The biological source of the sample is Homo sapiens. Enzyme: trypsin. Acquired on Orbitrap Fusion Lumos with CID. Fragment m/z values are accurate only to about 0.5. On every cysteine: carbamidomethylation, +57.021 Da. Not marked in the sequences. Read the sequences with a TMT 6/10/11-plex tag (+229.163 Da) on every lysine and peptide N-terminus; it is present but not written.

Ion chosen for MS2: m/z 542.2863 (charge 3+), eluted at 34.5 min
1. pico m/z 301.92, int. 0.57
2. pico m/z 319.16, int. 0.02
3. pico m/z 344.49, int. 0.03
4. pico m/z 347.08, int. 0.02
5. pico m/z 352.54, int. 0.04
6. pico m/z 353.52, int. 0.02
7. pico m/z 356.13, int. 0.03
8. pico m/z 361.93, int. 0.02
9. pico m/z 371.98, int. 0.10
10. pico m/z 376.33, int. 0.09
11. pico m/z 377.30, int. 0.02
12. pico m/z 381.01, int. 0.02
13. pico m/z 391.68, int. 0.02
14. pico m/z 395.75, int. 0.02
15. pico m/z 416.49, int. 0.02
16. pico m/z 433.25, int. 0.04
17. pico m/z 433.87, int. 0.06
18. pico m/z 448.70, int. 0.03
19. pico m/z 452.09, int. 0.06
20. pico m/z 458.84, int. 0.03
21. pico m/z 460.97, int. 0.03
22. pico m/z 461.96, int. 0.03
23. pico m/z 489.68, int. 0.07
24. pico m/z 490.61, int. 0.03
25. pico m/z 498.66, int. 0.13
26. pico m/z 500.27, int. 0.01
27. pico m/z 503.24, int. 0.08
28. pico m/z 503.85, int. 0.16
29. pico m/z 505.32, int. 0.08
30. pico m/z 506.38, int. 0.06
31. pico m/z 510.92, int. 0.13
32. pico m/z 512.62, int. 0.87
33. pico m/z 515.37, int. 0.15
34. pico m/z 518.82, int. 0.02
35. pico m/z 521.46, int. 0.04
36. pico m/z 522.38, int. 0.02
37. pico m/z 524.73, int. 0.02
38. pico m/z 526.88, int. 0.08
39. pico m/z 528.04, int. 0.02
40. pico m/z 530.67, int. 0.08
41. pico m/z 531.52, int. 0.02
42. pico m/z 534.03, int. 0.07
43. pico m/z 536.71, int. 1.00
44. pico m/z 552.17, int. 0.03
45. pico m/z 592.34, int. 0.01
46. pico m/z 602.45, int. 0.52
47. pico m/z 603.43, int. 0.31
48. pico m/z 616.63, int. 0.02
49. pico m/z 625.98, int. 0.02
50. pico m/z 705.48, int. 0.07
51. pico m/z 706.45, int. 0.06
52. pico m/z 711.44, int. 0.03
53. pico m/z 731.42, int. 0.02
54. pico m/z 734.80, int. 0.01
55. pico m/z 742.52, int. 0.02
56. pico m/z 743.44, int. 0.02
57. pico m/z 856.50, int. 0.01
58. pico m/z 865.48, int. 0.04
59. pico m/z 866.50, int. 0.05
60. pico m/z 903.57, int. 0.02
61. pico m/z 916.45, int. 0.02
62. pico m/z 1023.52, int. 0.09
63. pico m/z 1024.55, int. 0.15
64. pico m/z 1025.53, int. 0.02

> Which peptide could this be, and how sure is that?
QM(ox)SLCGTPEK
Est. probability: 99%

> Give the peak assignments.
536.71 -> p-H2O+++, 512.62 -> b7++, 301.92 -> y3++, 602.45 -> y3, 371.98 -> y5-H2O++, 376.33 -> y1, 1023.52 -> b7, 503.24 -> b7-H2O++, 505.32 -> y2 or b2, 705.48 -> b4, 433.25 -> b5++, 865.48 -> b5, 460.97 -> y6++, 377.30 -> y1 isotope, 742.52 -> y5-H2O

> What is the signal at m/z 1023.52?
The signal at m/z 1023.52 corresponds to b7, namely the first 7 residues (QMSLCGT), charge 1+.

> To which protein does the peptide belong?
Ubiquitin carboxyl-terminal hydrolase 24 (USP24, Q9UPU5), residues 1283 to 1292.

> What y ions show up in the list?
y1, y3 and y6.